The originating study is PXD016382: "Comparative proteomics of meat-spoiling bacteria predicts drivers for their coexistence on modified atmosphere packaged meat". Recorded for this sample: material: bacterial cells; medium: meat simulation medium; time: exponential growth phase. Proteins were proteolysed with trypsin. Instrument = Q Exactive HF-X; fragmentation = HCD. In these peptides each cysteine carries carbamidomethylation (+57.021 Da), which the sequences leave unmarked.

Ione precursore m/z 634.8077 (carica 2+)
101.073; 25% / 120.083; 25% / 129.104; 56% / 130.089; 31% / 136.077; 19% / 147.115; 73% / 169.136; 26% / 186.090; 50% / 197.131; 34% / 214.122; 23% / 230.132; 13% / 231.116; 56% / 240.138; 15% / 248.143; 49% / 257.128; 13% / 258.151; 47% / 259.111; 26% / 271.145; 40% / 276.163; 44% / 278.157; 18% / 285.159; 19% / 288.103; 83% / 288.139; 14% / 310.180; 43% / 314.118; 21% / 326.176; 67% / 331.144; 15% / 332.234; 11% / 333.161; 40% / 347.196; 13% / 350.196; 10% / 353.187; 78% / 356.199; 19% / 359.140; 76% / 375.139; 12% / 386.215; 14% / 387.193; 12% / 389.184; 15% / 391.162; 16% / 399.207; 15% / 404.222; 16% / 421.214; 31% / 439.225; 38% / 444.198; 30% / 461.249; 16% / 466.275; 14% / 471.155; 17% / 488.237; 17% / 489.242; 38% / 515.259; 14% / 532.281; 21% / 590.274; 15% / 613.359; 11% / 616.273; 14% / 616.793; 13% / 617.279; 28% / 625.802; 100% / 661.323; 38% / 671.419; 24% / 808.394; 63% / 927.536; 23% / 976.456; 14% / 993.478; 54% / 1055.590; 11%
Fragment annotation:
147.115  y1 +K
276.163  y2 +E
404.222  y3 +Q
532.281  y4 +Q
661.323  y5 +E
808.394  y6 +F
993.478  y8 +GQ
333.161  b3 +QFG
129.104  y1-H2O
130.089  y1-NH3
258.151  y2-H2O
387.193  y3-NH3
515.259  y4-NH3
976.456  y8-NH3
488.237  y8-H2O++
259.111  b2-NH3
444.198  b4-NH3
590.274  b5-H2O
101.073  a1
248.143  a2
625.802  precursor-H2O++
120.083  imm F
ID: QFGQFEQQEK [near certain, 99%]
Modifications: none
Elemental formula: C56H81N15O19
Theoretical neutral mass: 1267.5833 Da
Share of listed intensity explained: 42%
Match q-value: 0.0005
Precursor neutral mass: 1267.601 Da